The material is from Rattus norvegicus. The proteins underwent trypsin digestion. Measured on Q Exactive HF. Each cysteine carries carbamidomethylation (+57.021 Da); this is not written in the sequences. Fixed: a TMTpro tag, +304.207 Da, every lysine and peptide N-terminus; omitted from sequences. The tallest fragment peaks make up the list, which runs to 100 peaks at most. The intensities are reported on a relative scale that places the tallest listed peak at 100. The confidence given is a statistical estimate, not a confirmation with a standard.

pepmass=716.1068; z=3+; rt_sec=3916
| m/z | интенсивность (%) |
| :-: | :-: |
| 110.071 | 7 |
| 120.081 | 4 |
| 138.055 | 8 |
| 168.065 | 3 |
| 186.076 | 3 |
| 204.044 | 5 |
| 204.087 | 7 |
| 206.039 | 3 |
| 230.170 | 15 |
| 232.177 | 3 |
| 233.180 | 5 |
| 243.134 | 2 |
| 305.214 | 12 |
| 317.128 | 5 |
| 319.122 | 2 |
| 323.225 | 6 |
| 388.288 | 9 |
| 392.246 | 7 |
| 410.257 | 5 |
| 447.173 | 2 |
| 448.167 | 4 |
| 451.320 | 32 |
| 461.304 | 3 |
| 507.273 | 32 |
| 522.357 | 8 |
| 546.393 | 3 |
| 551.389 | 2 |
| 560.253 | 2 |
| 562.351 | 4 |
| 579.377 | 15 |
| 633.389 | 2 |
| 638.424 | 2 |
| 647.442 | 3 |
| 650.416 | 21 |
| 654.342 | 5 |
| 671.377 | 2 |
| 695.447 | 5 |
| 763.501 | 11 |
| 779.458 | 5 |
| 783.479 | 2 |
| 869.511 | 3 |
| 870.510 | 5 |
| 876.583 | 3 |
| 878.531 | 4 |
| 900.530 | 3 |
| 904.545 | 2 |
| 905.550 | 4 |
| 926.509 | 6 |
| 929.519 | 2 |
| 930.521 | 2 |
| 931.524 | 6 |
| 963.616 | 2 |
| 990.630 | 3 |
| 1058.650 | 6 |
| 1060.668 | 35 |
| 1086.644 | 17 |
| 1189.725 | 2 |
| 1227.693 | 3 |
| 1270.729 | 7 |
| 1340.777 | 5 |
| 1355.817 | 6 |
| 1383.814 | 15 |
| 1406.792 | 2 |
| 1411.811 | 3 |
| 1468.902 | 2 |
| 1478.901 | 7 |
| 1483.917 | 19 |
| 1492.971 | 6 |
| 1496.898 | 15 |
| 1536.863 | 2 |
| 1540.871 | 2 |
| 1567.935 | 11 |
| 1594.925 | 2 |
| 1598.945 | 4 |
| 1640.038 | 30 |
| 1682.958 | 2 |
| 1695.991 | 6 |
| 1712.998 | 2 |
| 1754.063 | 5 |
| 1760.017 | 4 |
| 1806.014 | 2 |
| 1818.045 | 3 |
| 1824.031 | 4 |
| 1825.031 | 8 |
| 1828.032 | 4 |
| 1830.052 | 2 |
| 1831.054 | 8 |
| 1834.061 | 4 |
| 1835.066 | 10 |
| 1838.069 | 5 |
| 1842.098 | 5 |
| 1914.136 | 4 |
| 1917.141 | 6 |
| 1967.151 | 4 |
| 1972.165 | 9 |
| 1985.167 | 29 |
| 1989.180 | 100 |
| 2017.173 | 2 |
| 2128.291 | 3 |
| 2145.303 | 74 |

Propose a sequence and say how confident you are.
1) SN(+0.98)FKPSLLAQK (prob. 99%)

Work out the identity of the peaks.
1060.668 [y7] | 507.273 [b2] | 451.320 [y1] | 1640.038 [y9] | 650.416 [y3] | 1086.644 [b4] | 1496.898 [b8] | 579.377 [y2] | 1383.814 [b7] | 305.214 [tag ion] | 763.501 [y4] | 1567.935 [b9] | 392.246 [b1] | 1270.729 [b6] | 1355.817 [a7] | 1695.991 [b10] | 1058.650 [a4] | 1492.971 [y8] | 654.342 [b3] | 562.351 [y2-NH3] | 120.081 [imm F] | 876.583 [y5] | 963.616 [y6] | 1468.902 [a8] | 633.389 [y3-NH3]

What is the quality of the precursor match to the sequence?
Theory gives m/z 716.1066; the error is then +0.3 ppm.

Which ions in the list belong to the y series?
y1, y2, y3, y4, y5, y6, y7, y8 and y9.

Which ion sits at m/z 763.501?
The signal at m/z 763.501 is annotated y4: the last 4 residues (LAQK), charge 1+.